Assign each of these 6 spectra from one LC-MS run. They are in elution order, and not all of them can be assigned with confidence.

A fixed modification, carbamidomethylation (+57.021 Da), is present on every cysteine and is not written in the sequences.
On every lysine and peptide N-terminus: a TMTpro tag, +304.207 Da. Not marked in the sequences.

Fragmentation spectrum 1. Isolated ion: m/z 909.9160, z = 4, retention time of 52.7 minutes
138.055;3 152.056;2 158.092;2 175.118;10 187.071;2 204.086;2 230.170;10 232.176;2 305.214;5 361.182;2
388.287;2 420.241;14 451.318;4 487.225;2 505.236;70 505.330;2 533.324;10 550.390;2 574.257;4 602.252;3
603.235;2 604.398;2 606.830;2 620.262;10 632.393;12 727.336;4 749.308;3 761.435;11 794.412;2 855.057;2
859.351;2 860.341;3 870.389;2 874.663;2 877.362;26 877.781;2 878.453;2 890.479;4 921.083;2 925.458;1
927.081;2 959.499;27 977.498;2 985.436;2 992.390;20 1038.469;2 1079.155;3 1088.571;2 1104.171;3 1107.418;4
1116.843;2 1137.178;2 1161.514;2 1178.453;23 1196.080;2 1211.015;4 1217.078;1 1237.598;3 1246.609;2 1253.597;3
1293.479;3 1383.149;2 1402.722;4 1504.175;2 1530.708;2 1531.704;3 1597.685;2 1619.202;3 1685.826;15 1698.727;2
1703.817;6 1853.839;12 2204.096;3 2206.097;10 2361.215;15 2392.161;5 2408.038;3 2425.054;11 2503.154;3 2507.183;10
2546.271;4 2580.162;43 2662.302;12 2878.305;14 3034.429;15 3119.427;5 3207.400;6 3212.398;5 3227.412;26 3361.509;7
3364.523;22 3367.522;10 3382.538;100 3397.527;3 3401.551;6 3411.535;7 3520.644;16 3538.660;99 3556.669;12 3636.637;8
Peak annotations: 175.118 = y(1); 361.182 = y(3); 505.236 = y(5); 620.262 = y(6); 749.308 = y(7); 877.362 = y(8); 992.390 = y(9); 1107.418 = y(10); 1178.453 = y(11); 1293.479 = y(12); 1853.839 = y(14); 420.241 = b(1); 533.324 = b(2); 632.393 = b(3); 761.435 = b(4); 890.479 = b(5); 158.092 = y(1)-NH3; 487.225 = y(5)-H2O; 602.252 = y(6)-H2O; 603.235 = y(6)-NH3; 859.351 = y(8)-H2O; 860.341 = y(8)-NH3; 3119.427 = y(25)-H3PO4; 959.499 = b(6)-H2O; 606.830 = b(8)-H2O²⁺; 1685.826 = b(12)-H3PO4; 2361.215 = b(15)-H3PO4; 2662.302 = b(18)-H3PO4; 3034.429 = b(21)-H3PO4; 3364.523 = b(25)-H3PO4; 505.330 = a(2); 604.398 = a(3); 3636.637 = precursor; 187.071 = DA internal; 305.214 = tag ion
Candidate sequences:
  DIVEESPRQT[Phospho]EDKQDADDQEN[Deamidated]GSGER - 0.90
Theoretical neutral mass: 3635.6357 Da
Share of listed intensity explained: 43%

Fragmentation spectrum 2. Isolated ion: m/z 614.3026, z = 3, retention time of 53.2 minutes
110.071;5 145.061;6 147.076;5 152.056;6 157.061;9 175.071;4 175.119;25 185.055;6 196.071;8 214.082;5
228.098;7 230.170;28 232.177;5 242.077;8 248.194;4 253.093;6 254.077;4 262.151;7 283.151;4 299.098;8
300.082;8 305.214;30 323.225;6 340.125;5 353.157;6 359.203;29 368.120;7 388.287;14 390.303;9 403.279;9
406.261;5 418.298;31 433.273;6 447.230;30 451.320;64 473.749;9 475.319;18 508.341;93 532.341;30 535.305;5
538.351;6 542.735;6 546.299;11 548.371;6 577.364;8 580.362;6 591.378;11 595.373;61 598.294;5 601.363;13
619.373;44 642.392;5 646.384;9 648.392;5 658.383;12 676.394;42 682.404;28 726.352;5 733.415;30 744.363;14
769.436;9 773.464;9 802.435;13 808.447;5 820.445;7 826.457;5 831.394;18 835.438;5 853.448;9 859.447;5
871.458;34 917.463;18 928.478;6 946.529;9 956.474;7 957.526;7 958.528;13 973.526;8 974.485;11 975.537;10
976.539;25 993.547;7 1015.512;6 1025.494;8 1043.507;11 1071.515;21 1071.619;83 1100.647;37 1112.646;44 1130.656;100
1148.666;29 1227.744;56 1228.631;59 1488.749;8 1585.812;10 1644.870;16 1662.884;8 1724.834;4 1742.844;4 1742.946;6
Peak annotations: 451.320 = y(1); 508.341 = y(2); 595.373 = y(3); 682.404 = y(4); 769.436 = y(5); 826.457 = y(6); 418.298 = b(1); 475.319 = b(2); 532.341 = b(3); 619.373 = b(4); 676.394 = b(5); 733.415 = b(6); 577.364 = y(3)-H2O; 808.447 = y(6)-H2O; 601.363 = b(4)-H2O; 658.383 = b(5)-H2O; 802.435 = b(7)-H3PO4; 917.463 = b(8)-H3PO4; 974.485 = b(9)-H3PO4; 390.303 = a(1); 591.378 = a(4); 305.214 = tag ion
Candidate sequences:
  LGGSGGS[Phospho]N[Deamidated]GSSSGK - 0.90
Theoretical neutral mass: 1839.8861 Da
Share of listed intensity explained: 35%

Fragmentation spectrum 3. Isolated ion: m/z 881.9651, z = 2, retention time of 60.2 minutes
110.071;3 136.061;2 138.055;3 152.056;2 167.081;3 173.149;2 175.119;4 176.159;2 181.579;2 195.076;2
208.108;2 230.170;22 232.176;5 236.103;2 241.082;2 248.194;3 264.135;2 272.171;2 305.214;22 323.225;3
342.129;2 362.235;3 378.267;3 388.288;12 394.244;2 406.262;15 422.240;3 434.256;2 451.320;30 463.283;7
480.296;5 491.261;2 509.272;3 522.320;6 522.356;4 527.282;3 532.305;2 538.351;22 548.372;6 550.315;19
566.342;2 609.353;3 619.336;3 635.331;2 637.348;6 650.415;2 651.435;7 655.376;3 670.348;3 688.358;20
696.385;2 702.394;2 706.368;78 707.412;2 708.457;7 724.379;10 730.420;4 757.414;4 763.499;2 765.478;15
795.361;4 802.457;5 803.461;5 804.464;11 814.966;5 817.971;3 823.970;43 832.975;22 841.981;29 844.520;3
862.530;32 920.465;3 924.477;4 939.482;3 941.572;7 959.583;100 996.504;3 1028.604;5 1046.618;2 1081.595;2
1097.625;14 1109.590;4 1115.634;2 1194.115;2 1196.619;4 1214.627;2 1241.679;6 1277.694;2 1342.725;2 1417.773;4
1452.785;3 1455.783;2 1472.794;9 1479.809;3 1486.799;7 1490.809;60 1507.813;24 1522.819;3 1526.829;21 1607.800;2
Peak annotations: 451.320 = y(1); 538.351 = y(2); 651.435 = y(3); 708.457 = y(4); 765.478 = y(5); 862.530 = y(6); 959.583 = y(7); 480.296 = y(7)²⁺; 406.262 = b(1); 463.283 = b(2); 550.315 = b(3); 637.348 = b(4); 844.520 = y(6)-H2O; 941.572 = y(7)-H2O; 1028.604 = y(8)-H3PO4; 1115.634 = y(9)-H3PO4; 532.305 = b(3)-H2O; 619.336 = b(4)-H2O; 706.368 = b(5)-H3PO4; 1214.627 = b(11)-H3PO4; 378.267 = a(1); 522.320 = a(3); 609.353 = a(4); 832.975 = precursor-H3PO4²⁺; 422.240 = PPGGL internal; 509.272 = PPGGLS internal; 305.214 = tag ion
Candidate sequences:
  TGSSS[Phospho]PPGGLSK - 0.98
Theoretical neutral mass: 1761.9159 Da
Share of listed intensity explained: 49%

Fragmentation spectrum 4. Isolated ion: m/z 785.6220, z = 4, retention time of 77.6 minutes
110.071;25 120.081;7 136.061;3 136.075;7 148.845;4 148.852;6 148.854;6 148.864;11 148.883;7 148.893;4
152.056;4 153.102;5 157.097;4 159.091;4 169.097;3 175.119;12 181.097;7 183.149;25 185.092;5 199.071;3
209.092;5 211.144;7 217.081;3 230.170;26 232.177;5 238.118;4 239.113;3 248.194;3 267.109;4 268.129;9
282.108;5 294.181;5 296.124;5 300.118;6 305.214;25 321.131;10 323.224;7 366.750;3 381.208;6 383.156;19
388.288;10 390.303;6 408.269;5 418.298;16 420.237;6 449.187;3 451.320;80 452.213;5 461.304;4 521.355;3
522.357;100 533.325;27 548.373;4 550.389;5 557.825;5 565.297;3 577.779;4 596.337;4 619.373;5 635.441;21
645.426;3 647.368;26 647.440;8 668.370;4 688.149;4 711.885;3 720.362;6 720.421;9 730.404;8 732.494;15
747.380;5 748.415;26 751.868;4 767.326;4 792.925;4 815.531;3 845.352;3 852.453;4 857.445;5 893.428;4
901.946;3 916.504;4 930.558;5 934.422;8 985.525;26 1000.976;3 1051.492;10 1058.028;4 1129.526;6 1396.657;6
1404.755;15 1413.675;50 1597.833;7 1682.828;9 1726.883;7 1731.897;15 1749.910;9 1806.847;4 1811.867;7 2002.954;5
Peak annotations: 451.320 = y(1); 522.357 = y(2); 635.441 = y(3); 732.494 = y(4); 366.750 = y(4)²⁺; 418.298 = b(1); 533.325 = b(2); 647.368 = b(3); 748.415 = b(4); 916.504 = b(6); 815.531 = y(5)-H3PO4; 408.269 = y(5)-H3PO4²⁺; 930.558 = y(6)-H3PO4; 557.825 = y(8)-H3PO4²⁺; 730.404 = b(4)-H2O; 985.525 = b(7)-H3PO4; 668.370 = b(10)-H3PO4²⁺; 751.868 = b(11)-H3PO4²⁺; 390.303 = a(1); 619.373 = a(3); 720.421 = a(4); 282.108 = PSD-H2O internal; 300.118 = PSD internal; 305.214 = tag ion
Candidate sequences:
  LDNTPAS[Phospho]PPRS[Phospho]PTEPSDT[Phospho]PIAK - 0.60
  LDNTPAS[Phospho]PPRSPTEPS[Phospho]DT[Phospho]PIAK - 0.20
  LDNTPAS[Phospho]PPRSPT[Phospho]EPSDT[Phospho]PIAK - 0.10
The peaks do not settle the modification site.

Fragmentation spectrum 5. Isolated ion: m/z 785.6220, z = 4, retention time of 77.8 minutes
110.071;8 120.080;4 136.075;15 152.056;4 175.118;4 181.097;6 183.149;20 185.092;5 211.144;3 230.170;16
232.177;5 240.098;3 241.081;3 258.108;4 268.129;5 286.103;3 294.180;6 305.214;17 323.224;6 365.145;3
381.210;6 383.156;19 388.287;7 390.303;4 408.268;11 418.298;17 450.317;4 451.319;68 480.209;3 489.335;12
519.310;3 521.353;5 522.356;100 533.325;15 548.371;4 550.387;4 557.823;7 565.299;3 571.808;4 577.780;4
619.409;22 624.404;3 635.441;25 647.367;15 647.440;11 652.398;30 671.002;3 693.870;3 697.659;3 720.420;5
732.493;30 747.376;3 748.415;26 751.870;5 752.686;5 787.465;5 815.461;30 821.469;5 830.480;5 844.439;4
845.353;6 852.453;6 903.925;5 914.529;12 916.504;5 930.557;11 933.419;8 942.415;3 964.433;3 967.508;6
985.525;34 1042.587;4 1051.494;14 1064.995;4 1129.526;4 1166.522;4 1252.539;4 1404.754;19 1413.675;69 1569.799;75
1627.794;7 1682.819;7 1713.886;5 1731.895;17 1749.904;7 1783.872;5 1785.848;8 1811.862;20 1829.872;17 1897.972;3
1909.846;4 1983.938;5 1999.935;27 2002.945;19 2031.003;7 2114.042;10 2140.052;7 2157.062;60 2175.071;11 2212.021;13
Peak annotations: 451.319 = y(1); 522.356 = y(2); 635.441 = y(3); 732.493 = y(4); 418.298 = b(1); 533.325 = b(2); 647.367 = b(3); 748.415 = b(4); 916.504 = b(6); 964.433 = b(14)²⁺; 408.268 = y(5)-H3PO4²⁺; 930.557 = y(6)-H3PO4; 557.823 = y(8)-H3PO4²⁺; 985.525 = b(7)-H3PO4; 751.870 = b(11)-H3PO4²⁺; 1829.872 = b(14)-H3PO4; 1909.846 = b(14)-H2O; 1064.995 = b(17)-H3PO4²⁺; 390.303 = a(1); 720.420 = a(4); 305.214 = tag ion
Candidate sequences:
  LDNTPAS[Phospho]PPRS[Phospho]PTEPSDT[Phospho]PIAK - 0.95
Theoretical neutral mass: 3138.4574 Da
Share of listed intensity explained: 34%

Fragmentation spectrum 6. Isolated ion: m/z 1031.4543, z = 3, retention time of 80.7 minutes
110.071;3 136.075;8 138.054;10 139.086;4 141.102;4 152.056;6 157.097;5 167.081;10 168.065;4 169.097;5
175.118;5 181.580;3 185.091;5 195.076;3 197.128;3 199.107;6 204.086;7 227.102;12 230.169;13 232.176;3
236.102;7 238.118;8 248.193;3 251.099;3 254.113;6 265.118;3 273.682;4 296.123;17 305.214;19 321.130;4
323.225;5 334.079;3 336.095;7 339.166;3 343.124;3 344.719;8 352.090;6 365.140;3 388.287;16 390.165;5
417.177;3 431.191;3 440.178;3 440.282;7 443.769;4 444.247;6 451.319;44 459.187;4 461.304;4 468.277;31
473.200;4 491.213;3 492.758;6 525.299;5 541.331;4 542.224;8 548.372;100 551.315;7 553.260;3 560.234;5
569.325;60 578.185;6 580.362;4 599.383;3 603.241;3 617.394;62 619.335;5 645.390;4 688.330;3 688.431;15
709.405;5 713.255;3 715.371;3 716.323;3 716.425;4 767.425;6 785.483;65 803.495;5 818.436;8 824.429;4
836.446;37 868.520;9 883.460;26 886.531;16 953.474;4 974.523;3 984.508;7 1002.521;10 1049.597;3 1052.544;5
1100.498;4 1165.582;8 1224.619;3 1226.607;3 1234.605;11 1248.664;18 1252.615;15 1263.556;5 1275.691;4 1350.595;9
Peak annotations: 451.319 = y(1); 548.372 = y(2); 715.371 = y(3); 883.460 = y(5); 984.508 = y(6); 492.758 = y(6)²⁺; 468.277 = b(1); 569.325 = b(2); 767.425 = b(4); 617.394 = y(3)-H3PO4; 688.431 = y(4)-H3PO4; 344.719 = y(4)-H3PO4²⁺; 785.483 = y(5)-H3PO4; 886.531 = y(6)-H3PO4; 443.769 = y(6)-H3PO4²⁺; 1049.597 = y(7)-H3PO4; 525.299 = y(7)-H3PO4²⁺; 1275.691 = y(9)-H3PO4; 551.315 = b(2)-H2O; 836.446 = b(5)-H3PO4; 1100.498 = b(7)-H2O; 1263.556 = b(8)-H2O; 1350.595 = b(9)-H3PO4; 440.282 = a(1); 541.331 = a(2); 141.102 = PA-CO internal; 157.097 = PS-CO internal; 167.081 = PS-H2O internal; 169.097 = PA internal; 185.091 = PS internal; 199.107 = TP internal; 227.102 = PE internal; 265.118 = YT internal; 334.079 = S[Phospho]PS-H2O internal; 336.095 = PAS[Phospho] internal; 352.090 = S[Phospho]PS internal; 390.165 = PEY internal; 491.213 = PEYT internal; 713.255 = PTS[Phospho]PSY internal; 136.075 = immonium Y; 305.214 = tag ion
Candidate sequences:
  YTPTS[Phospho]PSYS[Phospho]PSSPEYTPAS[Phospho]PK - 0.80
  YTPTS[Phospho]PSY[Phospho]SPSSPEYTPAS[Phospho]PK - 0.15
The peaks do not settle the modification site.

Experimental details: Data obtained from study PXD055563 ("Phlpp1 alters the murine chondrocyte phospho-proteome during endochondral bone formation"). Sample organism: Mus musculus. Sample details: material: chondrocytes; extract: phosphopeptide enriched (Fe-NTA); fraction: 11. Protein cleavage by trypsin. Acquisition was done on Orbitrap Fusion Lumos.